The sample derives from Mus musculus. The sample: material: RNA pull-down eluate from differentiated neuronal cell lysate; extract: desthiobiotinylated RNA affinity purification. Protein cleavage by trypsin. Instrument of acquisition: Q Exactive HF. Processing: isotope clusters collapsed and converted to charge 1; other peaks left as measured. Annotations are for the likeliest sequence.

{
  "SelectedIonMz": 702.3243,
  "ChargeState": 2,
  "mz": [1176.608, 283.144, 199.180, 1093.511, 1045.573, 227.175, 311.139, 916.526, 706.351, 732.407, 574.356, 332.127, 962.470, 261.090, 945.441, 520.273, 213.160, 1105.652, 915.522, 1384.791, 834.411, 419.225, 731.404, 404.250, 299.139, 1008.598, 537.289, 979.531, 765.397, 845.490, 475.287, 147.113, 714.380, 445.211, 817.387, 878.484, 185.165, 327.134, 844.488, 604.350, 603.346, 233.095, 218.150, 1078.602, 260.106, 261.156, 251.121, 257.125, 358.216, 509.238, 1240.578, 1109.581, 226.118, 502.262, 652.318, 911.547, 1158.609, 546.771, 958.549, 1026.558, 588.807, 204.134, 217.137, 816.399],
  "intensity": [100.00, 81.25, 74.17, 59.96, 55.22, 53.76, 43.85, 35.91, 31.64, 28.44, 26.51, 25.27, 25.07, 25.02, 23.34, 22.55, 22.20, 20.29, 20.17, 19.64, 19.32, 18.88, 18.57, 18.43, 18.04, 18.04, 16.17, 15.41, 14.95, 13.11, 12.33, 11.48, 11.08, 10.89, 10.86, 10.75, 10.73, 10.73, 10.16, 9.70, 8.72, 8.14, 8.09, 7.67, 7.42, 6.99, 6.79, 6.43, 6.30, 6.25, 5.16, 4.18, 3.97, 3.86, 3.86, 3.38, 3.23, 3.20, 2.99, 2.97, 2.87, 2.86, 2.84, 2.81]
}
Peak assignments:
m/z 147.11: y1 +K
m/z 261.16: y2 +N
m/z 419.23: y4 +GT
m/z 520.27: y5 +T
m/z 706.35: y6 +W
m/z 834.41: y7 +Q
m/z 962.47: y8 +Q
m/z 1093.51: y9 +M
m/z 1240.58: y10 +F
m/z 311.14: b2 +YF
m/z 502.26: y5-H2O
m/z 816.40: y7-H2O
m/z 817.39: y7-NH3
m/z 945.44: y8-NH3
m/z 283.14: a2
Sequence: YFMQQWTGTNK - 0.99
Elemental formula: C64H90N16O18S | Calculated monoisotopic mass: 1402.6340 Da | Mass error: +0.1 ppm | Share of listed intensity explained: 31% | Backbone bonds with an ion: 9 of 10 | Protein: Microtubule-associated protein 1B (Map1b, P14873) | Order taken from the database: G8-T9